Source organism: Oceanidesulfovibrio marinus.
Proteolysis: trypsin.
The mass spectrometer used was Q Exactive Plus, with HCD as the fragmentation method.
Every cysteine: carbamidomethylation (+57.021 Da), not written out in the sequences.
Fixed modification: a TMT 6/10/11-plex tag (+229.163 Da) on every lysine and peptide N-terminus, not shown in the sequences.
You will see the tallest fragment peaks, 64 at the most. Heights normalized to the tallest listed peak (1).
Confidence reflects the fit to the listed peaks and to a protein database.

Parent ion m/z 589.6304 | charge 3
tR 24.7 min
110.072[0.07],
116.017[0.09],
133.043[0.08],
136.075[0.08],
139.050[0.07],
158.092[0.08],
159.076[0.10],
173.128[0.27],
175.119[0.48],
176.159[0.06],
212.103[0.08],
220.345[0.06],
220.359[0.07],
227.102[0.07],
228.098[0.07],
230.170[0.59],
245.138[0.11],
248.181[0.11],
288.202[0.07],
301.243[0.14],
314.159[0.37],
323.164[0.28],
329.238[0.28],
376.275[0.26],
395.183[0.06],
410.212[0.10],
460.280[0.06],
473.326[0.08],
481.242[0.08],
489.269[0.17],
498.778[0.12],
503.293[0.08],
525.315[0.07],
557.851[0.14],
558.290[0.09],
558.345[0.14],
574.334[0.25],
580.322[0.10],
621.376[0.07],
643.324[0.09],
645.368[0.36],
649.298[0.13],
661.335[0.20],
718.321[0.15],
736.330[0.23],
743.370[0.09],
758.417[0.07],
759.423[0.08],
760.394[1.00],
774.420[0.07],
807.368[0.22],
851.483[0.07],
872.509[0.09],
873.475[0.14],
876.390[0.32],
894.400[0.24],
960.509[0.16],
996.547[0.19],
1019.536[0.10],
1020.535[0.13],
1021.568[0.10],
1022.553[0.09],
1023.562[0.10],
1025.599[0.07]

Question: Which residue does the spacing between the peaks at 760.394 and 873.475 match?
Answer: The distance between the peaks is 113.081, which fits the residue mass of leucine or isoleucine (L/I), 113.084.

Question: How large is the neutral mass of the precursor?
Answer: 1765.869 Da, calculated as (m/z − 1.00728) × 3.

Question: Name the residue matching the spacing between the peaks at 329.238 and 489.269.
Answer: Difference 160.031, in line with cysteine (C) with carbamidomethylation (residue mass 160.031).

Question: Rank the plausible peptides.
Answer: VCCSASIN(deam)AANTIR, probability 0.99

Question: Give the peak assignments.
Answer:
760.394,y(7)+
230.170,cleaved tag
175.119,y(1)+
645.368,y(6)+
876.390,b(6)-H2O+
329.238,b(1)+
574.334,y(5)+
894.400,b(6)+
736.330,b(4)+
807.368,b(5)+
489.269,b(2)+
960.509,y(9)+
718.321,b(4)-H2O+
873.475,y(8)+
301.243,a(1)+
649.298,b(3)+
159.076,int SA
743.370,y(7)-NH3+
158.092,y(1)-NH3+
503.293,y(4)+
133.043,imm. C(cam)
288.202,y(2)+

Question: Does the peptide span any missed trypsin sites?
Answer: No missed cleavages.

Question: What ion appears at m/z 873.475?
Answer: The peak at m/z 873.475 is assigned to y(8)+, which represents the last 8 residues (INAANTIR), charge 1+.